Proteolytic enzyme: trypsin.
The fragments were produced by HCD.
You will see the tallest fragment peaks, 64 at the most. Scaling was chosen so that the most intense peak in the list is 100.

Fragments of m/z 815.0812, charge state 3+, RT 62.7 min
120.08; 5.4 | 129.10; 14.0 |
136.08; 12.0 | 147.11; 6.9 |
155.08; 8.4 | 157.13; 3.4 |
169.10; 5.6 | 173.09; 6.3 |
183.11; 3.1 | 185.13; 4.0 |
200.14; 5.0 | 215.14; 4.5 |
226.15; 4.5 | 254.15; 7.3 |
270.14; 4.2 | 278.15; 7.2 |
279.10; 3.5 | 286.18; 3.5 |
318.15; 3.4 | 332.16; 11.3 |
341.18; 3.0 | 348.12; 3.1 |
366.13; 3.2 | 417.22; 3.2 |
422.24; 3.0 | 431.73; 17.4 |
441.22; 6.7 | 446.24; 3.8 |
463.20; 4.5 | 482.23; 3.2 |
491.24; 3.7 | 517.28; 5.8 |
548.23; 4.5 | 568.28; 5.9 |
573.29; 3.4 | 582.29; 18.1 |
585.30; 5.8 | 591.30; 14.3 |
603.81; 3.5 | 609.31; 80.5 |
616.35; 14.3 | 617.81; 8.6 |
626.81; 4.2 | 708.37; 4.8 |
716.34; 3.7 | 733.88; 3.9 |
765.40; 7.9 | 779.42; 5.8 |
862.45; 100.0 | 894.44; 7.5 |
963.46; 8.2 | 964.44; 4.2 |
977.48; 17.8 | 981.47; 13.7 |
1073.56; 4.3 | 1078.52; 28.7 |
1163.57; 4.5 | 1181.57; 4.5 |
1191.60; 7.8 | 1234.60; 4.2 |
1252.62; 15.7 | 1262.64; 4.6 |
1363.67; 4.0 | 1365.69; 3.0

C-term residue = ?
That is lysine (K).

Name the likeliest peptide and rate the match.
AKVM[Oxidation]AVYDSVTAITDPGVPAYMK
Posterior probability: 0.99

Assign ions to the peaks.
129.10,y1-18
136.08,immonium Y
147.11,y1
155.08,int(PG)
157.13,int(AI-28)
169.10,int(PA)
173.09,int(TA)
183.11,b2-17
185.13,int(AI)
200.14,b2
215.14,int(IT)
254.15,int(PGV)
278.15,y2
279.10,int(YD)
286.18,int(TAI)
318.15,int(VM[Oxidation]A)
332.16,int(PAY)
348.12,int(YDS-18)
366.13,int(YDS)
417.22,int(VM[Oxidation]AV)
422.24,int(PGVPA)
431.73,y8^2
441.22,y3
446.24,b4
463.20,int(PAYM)
482.23,b9-18^2
491.24,b9^2
517.28,b5
582.29,b11-18^2
591.30,b11^2
609.31,y5
616.35,b6
617.81,b12-18^2
626.81,b12^2
708.37,y6
733.88,b14^2
765.40,y7
779.42,b7
862.45,y8
894.44,b8
963.46,b9-18
964.44,b9-17
977.48,y9
981.47,b9
1078.52,y10
1163.57,b11-18
1181.57,b11
1191.60,y11
1234.60,b12-18
1252.62,b12
1262.64,y12

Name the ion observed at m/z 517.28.
The ion observed at m/z 517.28 is b5. It represents the first 5 residues (AKVMA), charge 1+.

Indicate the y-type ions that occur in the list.
y1, y2, y3, y5, y6, y7, y8, y9, y10, y11 and y12.